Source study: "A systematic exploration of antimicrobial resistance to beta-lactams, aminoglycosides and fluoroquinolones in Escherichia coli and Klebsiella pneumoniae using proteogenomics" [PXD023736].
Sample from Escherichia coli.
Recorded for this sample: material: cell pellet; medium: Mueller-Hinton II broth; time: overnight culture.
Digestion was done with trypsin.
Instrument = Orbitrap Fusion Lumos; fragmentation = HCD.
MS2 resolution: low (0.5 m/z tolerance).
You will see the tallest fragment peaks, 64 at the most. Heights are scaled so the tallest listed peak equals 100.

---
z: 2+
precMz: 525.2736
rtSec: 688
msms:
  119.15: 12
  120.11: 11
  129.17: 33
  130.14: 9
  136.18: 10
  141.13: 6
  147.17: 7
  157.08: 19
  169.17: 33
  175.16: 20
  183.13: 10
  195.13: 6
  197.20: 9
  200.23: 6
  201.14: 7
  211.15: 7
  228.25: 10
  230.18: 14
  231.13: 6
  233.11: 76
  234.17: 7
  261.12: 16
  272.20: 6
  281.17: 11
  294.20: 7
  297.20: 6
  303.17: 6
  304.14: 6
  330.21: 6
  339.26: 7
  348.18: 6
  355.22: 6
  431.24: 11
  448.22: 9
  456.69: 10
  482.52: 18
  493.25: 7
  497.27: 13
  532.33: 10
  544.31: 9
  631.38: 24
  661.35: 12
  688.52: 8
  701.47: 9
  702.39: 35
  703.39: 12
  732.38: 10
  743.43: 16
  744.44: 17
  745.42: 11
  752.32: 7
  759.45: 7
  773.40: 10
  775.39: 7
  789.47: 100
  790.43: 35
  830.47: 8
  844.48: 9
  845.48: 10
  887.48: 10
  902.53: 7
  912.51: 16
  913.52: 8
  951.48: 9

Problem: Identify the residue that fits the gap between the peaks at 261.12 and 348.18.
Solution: Observed 87.06, residue mass 87.03, matched to serine (S).

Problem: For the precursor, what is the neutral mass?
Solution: Multiplying (m/z − 1.00728) by 2 gives a neutral mass of 1048.533 Da.

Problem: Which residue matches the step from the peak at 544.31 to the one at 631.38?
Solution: The match is serine (S): gap 87.07, residue mass 87.03.

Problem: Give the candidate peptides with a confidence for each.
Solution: M(ox)ISASLQQR (secure, 99%)

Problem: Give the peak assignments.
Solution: 789.47 -> y7, 233.11 -> a2, 702.39 -> y6, 790.43 -> y7 13C, 631.38 -> y5, 175.16 -> y1, 157.08 -> y1-H2O, 261.12 -> b2, 703.39 -> y6 13C, 431.24 -> y3, 544.31 -> y4, 902.53 -> y8, 303.17 -> y2, 330.21 -> b3-H2O, 348.18 -> b3

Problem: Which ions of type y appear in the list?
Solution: y1, y2, y3, y4, y5, y6, y7 and y8.

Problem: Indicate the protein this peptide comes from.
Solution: Citrate lyase subunit beta (citE, P0A9I1), residues 1 to 9.

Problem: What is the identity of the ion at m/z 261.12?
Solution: Peak m/z 261.12 -> b2: the first 2 residues (MI), charge 1+.

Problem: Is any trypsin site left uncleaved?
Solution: No, none.